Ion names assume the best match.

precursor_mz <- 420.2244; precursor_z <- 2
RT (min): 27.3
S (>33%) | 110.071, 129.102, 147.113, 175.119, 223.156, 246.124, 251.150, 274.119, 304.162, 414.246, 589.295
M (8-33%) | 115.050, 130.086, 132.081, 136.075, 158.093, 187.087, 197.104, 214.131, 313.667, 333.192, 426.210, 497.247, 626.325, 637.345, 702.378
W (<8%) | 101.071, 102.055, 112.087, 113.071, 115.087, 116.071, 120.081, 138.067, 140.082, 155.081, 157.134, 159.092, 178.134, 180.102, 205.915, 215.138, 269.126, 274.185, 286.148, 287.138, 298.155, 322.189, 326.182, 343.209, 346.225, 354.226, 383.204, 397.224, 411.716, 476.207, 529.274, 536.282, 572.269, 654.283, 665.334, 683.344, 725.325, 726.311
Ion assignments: immonium H 110.071 | y2 304.162 | y1 175.119 | a2 223.156 | y5 589.295 | b2 251.150 | y6 702.378 | y1-NH3 158.093 | y4 476.207 | immonium R-NH3 112.087 | b3-H2O 346.225 | immonium E 102.055 | b5 536.282 | y2-H2O 286.148 | y2-NH3 287.138 | y5-NH3 572.269
Likeliest peptide: HLIGDER
Est. probability: 99%
Modified residues: none
Bond coverage: 5 of 6
Measured neutral mass: 838.434 Da
Residues whose order the peaks leave open: G4-D5

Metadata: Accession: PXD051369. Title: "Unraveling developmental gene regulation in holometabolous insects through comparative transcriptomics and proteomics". Organism(s): Bombyx mori. Proteins were proteolysed with trypsin. The instrument in this experiment was Orbitrap Exploris 480; ions were fragmented by HCD.